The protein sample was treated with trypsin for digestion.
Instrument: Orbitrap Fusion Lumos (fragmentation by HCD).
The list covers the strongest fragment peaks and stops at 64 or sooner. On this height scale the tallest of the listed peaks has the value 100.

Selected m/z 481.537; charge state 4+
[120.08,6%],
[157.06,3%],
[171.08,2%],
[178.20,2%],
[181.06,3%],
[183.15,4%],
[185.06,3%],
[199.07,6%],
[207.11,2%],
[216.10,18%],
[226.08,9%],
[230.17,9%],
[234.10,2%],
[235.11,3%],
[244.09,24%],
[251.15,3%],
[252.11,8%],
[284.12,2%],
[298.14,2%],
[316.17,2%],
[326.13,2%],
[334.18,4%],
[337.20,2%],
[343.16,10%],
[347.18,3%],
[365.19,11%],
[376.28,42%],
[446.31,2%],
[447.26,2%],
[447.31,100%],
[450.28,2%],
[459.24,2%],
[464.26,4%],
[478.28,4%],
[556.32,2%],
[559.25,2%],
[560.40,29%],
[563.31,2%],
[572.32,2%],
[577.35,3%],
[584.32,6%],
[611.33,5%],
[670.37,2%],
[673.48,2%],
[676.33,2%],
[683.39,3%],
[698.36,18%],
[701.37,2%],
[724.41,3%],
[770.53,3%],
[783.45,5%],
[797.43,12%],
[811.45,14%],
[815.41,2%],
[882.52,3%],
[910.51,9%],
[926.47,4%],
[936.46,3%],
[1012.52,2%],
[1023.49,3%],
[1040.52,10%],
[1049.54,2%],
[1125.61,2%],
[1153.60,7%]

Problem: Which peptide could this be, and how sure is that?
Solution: NEVSFVIHNLPIIAK[TMT6plex] - 99%

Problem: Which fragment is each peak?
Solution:
447.31 → y2+
376.28 → y1+
560.40 → y3+
244.09 → b2+
216.10 → a2+
365.19 → int IHN
343.16 → b3+
1040.52 → b9+
230.17 → whole tag
226.08 → b2-H2O+
252.11 → int HN
1153.60 → b10+
120.08 → Imm-F
334.18 → int VSF
464.26 → int VIHN
926.47 → b8+
478.28 → int IHNL
251.15 → int IH
1023.49 → b9-NH3+
770.53 → y5+
235.11 → int SF
326.13 → b3-NH3+
673.48 → y4+
207.11 → int SF-CO
676.33 → b6+
1012.52 → a9+
447.26 → int SFVI
559.25 → b5-H2O+
316.17 → int VSF-H2O
1125.61 → a10+

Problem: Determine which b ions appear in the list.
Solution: b2, b3, b6, b8, b9 and b10.

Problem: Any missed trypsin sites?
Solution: Missed cleavages: none.

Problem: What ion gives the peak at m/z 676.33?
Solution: It is b6+ at m/z 676.33: the first 6 residues (NEVSFV), charge 1+.

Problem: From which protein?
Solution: Selenide, water dikinase 2 (Sephs2, P97364), residues 338 to 352.